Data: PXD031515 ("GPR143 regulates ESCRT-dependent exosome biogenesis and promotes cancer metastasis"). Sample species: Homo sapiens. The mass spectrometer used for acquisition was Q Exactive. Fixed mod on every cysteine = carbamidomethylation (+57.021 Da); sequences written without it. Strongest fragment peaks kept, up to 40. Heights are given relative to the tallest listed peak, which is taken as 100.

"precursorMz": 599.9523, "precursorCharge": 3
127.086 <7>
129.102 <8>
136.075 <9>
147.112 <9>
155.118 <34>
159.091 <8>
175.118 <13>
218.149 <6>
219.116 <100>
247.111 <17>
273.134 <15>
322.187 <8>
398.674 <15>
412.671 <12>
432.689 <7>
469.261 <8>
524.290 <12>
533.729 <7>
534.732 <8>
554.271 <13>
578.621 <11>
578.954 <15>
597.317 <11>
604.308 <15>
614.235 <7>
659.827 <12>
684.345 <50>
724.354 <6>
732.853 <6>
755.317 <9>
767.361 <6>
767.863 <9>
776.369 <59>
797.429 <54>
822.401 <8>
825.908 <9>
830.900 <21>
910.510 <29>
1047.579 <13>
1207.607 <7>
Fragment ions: 175.118 is y1+ +R, 322.187 is y2+ +F, 469.261 is y3+ +F, 597.317 is y4+ +Q, 684.345 is y5+ +S, 797.429 is y6+ +L, 910.510 is y7+ +L, 1047.579 is y8+ +H, 524.290 is y8++, 1207.607 is y9+ +C, 604.308 is y9++, 732.853 is y11++ +EQ, 776.369 is y12++ +S, 825.908 is y13++ +V, 247.111 is b2+ +M[+15.9949]V, 659.827 is y10-NH3++, 724.354 is y11-NH3++, 767.361 is y12-H2O++, 767.863 is y12-NH3++, 219.116 is a2+, 578.621 is precursor-CH4SO+++, 578.954 is precursor-CH4SO+++ isotope
Peptide: M[+15.9949]VSEQCHLLSQFFR, 0.99
Mods: oxidation on M1 | Formula: C78H120N22O23S2 | Monoisotopic mass: 1796.8338 Da | Precursor error: +0.7 ppm | Explained intensity: 70% | Organism: Homo sapiens | Measured neutral mass: 1796.835 Da | Order taken from the database: E4-Q5